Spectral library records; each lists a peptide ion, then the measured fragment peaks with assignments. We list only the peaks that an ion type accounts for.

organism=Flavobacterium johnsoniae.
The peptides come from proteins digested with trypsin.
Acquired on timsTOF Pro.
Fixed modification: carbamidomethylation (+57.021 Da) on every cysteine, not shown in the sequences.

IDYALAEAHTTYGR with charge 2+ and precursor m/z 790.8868
350.133 3 int(DYA)
385.210 1 int(ALAE)
392.181 6 b3
395.210 2 y3
463.219 12 b4
496.251 2 y4
534.253 5 b10-H2O 2+
548.306 2 a5
576.301 5 b5
597.301 5 y5
647.342 2 b6
734.358 15 y6
805.401 9 y7
847.429 1 b8
934.442 11 y8
984.491 1 b9
1005.481 20 y9
1085.513 1 b10
1118.564 10 y10
1189.595 10 y11
1352.659 9 y12
1580.772 100 p
Confidence in the match: 99%